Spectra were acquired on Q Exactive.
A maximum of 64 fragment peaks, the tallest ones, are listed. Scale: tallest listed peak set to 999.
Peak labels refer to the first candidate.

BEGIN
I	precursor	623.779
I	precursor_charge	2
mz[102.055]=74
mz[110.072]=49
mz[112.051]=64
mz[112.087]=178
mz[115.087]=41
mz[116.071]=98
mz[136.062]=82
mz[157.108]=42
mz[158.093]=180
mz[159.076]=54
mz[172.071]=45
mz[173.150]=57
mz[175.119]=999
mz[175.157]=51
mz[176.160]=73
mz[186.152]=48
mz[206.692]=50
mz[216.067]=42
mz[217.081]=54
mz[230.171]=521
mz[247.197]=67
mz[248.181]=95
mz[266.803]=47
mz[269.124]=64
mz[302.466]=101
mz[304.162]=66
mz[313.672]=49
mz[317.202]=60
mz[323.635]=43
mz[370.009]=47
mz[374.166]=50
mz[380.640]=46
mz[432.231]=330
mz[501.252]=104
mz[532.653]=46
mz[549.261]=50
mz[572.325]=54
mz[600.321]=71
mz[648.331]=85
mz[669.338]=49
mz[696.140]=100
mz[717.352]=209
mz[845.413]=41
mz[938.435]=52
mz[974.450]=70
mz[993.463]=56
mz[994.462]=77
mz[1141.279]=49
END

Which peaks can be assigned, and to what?
102.06 is imm. E; 112.09 is imm. R-17; 157.11 is y1-18; 158.09 is y1-17; 159.08 is int. SA; 175.12 is y1; 217.08 is int. SE; 230.17 is tag ion; 304.16 is y2; 317.20 is b1; 374.17 is y3-17; 432.23 is b2; 501.25 is b3-98; 549.26 is y5; 600.32 is b4-98; 648.33 is y6; 717.35 is y7-98; 845.41 is b7-98

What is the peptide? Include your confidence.
[TMT6plex]-SDS[Phospho]VSASER (confidence 98%)

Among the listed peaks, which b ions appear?
b1 and b2.

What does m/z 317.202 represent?
The m/z 317.202 peak is b1, meaning the first residue (S), charge 1+.

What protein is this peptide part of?
17S U2 SnRNP complex component HTATSF1 (HTATSF1, O43719), residues 385 to 393.

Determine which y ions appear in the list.
y1, y2, y5 and y6.